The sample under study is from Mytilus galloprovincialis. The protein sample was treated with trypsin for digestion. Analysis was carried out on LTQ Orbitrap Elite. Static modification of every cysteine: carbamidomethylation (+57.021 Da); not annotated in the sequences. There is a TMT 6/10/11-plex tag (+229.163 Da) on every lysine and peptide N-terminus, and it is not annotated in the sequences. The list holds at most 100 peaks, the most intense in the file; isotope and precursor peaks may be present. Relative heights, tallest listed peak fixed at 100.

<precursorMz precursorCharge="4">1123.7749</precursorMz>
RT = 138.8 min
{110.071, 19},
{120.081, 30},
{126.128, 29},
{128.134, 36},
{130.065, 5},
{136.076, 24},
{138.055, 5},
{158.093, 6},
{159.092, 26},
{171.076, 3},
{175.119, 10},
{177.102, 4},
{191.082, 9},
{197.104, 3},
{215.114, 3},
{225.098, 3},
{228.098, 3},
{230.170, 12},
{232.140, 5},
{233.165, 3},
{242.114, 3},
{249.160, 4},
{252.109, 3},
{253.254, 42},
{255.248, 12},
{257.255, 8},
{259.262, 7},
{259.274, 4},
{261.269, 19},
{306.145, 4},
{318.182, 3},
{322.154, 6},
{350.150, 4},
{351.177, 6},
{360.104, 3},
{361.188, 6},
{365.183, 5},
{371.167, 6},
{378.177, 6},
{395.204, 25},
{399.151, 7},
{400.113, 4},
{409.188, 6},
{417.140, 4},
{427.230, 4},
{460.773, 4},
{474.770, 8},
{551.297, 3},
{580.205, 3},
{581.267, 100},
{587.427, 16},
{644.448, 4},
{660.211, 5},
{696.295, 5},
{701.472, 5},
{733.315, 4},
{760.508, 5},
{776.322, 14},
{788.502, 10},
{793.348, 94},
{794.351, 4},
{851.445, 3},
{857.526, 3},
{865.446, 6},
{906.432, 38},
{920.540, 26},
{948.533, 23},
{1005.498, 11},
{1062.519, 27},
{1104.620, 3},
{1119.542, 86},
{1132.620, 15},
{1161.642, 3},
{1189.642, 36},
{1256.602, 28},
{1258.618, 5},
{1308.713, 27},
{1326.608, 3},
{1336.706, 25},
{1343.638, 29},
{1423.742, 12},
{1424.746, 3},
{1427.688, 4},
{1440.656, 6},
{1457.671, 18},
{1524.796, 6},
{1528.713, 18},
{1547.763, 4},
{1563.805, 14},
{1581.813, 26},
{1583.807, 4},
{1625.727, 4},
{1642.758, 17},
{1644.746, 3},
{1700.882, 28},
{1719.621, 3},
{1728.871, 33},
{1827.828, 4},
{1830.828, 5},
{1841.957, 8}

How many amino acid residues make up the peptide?
Length: 38 residues.

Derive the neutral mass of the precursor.
With 1.00728 as the proton mass, (m/z − 1.00728) × 4 = 4491.070 Da.

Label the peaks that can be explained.
y1 (175.119), y2 (232.140), y3 (395.204), y5 (581.267), y6 (696.295), y7 (793.348), y8 (906.432), y9 (1005.498), y10 (1062.519), y11 (1119.542), y12 (1256.602), y13 (1343.638), y14 (1457.671), y15 (1528.713), y16 (1642.758), y18 (1827.828), b1 (587.427), b2 (644.448), b3 (701.472), b4 (788.502), b5 (948.533), b5++ (474.770), b7 (1132.620), b8 (1189.642), b9 (1336.706), b10 (1423.742), b11 (1524.796), b12 (1581.813), b13 (1728.871), b14 (1841.957), y1-NH3 (158.093), y2-NH3 (215.114), y3-NH3 (378.177), y7-NH3 (776.322), y13-NH3 (1326.608), y14-NH3 (1440.656), y16-NH3 (1625.727), b12-H2O (1563.805), a4 (760.508), a5 (920.540), a7 (1104.620), a8 (1161.642), a9 (1308.713), a13 (1700.882), internal SH-CO (197.104), internal SH (225.098), internal PSG (242.114), internal HGG (252.109), internal TGF (306.145), internal GFI (318.182), internal YW-CO (322.154), internal YW (350.150), internal HGGV (351.177), internal DDE (360.104), internal NANA (371.167), internal PDGE (399.151), internal WDD (417.140), internal YWDD (580.205), imm H (110.071), imm F (120.081), imm Y (136.076), imm W (159.092), tag ion (230.170), reporter (126.128), reporter (128.134), y7 isotope (794.351), b10 isotope (1424.746)

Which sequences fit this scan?
1) KGGSCPSGFSTGFIYWDDEDNANANSHGGVLPDGEYGR [99%]

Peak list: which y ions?
y1, y2, y3, y5, y6, y7, y8, y9, y10, y11, y12, y13, y14, y15, y16 and y18.

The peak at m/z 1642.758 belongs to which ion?
m/z 1642.758 corresponds to y16, i.e. the last 16 residues (NANSHGGVLPDGEYGR), charge 1+.

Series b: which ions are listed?
b1, b2, b3, b4, b5, b7, b8, b9, b10, b11, b12, b13 and b14.

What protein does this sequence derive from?
Apextrin C-terminal domain-containing protein (AM593_08842, A0A3L5TSM3), residues 97 to 134.